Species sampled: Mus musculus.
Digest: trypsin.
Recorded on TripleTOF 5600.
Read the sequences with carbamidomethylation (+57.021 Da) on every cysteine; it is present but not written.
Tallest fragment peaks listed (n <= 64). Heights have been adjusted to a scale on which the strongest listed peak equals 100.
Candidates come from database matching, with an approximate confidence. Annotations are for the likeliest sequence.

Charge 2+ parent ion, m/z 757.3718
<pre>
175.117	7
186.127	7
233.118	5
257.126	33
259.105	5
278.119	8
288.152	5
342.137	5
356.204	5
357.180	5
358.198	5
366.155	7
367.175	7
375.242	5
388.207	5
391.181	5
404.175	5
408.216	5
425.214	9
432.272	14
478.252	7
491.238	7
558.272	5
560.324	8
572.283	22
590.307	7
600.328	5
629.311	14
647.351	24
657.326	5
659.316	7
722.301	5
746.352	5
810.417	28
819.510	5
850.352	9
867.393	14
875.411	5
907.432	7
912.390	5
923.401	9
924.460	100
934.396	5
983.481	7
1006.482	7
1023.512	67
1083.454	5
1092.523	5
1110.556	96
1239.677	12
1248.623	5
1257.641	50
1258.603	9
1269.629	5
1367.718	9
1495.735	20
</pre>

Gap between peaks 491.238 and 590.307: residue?
The distance between the peaks is 99.069, which fits the residue mass of valine (V), 99.068.

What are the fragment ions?
y1+ at 175.117 | y3+ at 375.242 | y5+ at 560.324 | y6+ at 647.351 | y7+ at 810.417 | y8+ at 924.460 | y9+ at 1023.512 | y10+ at 1110.556 | y11+ at 1257.641 | y11++ at 629.311 | b3+ at 257.126 | b5+ at 491.238 | b6+ at 590.307 | b8+ at 867.393 | y8-NH3+ at 907.432 | y9-NH3+ at 1006.482 | y10-H2O+ at 1092.523 | b6-H2O+ at 572.283

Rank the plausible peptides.
1. GAQFSVNYSQGSLR: 0.99

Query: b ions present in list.
b3, b5, b6 and b8.

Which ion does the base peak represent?
That's y8+ at m/z 924.460, in other words the last 8 residues (NYSQGSLR), charge 1+.

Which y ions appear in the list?
y1, y3, y5, y6, y7, y8, y9, y10 and y11.